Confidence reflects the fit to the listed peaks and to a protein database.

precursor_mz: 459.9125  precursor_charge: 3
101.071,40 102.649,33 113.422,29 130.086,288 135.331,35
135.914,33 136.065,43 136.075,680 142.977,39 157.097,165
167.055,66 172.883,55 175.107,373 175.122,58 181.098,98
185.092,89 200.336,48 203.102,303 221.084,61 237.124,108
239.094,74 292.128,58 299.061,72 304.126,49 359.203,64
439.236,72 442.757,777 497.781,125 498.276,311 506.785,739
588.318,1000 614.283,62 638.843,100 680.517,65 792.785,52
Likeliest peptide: TTYQGAAAVRPSR
ID confidence: 0.99
PTMs: none | Molecular formula: C58H96N20O19 | Theoretical neutral mass: 1376.7161 Da | Matched intensity: 75% | Cleavages seen: 6 of 12 | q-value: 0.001 | Neutral mass: 1376.716 Da | Stretches of unproven order: G5-R10, P11-S12
Annotation: 101.071 is immonium Q, 136.075 is immonium Y, 175.107 is a2, 175.122 is y1, 185.092 is b2-H2O, 203.102 is b2, 292.128 is int. YQ, 359.203 is y3, 442.757 is y9++, 497.781 is y10-H2O++, 498.276 is y4-NH3, 506.785 is y10++, 588.318 is y11++, 638.843 is y12++

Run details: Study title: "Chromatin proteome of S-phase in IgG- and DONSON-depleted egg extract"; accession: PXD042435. Sample source (organism): Xenopus laevis. Proteins were proteolysed with trypsin. Note that the instrument was Orbitrap Fusion Lumos.